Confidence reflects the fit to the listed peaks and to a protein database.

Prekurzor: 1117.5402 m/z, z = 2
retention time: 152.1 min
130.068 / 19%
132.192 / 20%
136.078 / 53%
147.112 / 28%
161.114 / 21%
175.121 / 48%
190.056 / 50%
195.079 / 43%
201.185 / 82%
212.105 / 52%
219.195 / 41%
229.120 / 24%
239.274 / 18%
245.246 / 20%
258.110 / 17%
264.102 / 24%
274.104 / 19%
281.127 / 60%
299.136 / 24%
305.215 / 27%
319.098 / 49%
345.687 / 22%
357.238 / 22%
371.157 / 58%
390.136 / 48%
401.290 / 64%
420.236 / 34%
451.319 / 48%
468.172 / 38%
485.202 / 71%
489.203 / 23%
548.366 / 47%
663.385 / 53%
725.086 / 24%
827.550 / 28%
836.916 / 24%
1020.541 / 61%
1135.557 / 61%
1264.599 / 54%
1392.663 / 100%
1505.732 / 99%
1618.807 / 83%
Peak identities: y1 +R 175.12, y3 +LI 401.29, y5 +FD 663.39, y8 +ELD 1020.54, y9 +D 1135.56, y10 +E 1264.60, y11 +Q 1392.66, y12 +L 1505.73, y13 +L 1618.81, b2 +NP 212.11, b3 +S 299.14, b5 +AD 485.20, b2-NH3 195.08, b3-H2O 281.13, b5-NH3 468.17, int LD 229.12, int QE 258.11, int SAD 274.10, int PSAD 371.16
Assignment: NPSADMLLQEDELDFDLIR - firm, 99%
PTMs: none; Formula: C96H152N24O35S; Mass error: +3.8 ppm; Bonds covered: 12 of 18; Protein match: fructokinase (Lalb_Chr10g0104451, A0A6A5NXB5); Stretches of unproven order: N1-P2, A4-D5, E12-D14, F15-D16

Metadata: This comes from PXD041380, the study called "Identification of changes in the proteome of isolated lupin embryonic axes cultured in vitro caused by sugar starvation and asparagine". Organisms in this study: Lupinus albus and Lupinus mutabilis. The sample: material: embryonic axes; time: 96 h in vitro culture; medium: Heller medium. Protease: trypsin. MS used: Q Exactive.